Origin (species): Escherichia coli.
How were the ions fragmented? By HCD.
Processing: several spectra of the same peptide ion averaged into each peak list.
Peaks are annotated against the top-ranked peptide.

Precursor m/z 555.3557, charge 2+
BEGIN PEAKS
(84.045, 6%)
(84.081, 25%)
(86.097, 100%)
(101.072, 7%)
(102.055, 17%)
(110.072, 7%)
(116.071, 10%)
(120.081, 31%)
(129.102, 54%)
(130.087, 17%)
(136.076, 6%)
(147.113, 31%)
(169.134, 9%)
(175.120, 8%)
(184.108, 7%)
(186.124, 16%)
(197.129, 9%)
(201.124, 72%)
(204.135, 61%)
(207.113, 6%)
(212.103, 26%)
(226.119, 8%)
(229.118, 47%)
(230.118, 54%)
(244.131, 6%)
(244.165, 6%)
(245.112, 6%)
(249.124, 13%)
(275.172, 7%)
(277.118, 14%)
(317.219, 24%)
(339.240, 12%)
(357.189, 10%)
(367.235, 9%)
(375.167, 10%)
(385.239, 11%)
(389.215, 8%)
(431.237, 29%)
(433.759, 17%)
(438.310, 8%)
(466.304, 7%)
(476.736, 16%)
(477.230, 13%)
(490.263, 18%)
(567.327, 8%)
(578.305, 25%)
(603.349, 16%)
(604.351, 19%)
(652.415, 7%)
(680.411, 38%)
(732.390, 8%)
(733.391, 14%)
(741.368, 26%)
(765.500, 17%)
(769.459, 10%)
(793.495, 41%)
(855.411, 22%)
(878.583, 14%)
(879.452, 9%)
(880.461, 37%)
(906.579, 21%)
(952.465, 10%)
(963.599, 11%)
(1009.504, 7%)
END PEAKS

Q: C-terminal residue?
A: It is lysine (K).

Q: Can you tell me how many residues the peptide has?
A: 10 amino acid residues.

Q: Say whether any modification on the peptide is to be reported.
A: Modifications to report: none.

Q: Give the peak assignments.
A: 147.113 y1 | 204.135 y2 | 317.219 y3 | 357.189 b3 | 567.327 b5 | 680.411 b6 | 793.495 b7 | 906.579 b8 | 963.599 b9 | 129.102 y1-H2O | 130.087 y1-NH3 | 186.124 y2-H2O | 652.415 a6 | 765.500 a7 | 878.583 a8 | 84.045 E-H2O immonium | 84.081 K-NH3 immonium | 86.097 L/I immonium | 102.055 E immonium

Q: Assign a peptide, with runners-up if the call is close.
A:
* AERPLIILGK 99%

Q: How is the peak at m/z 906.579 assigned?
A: It is b8 at m/z 906.579: the first 8 residues (AERPLIIL), charge 1+.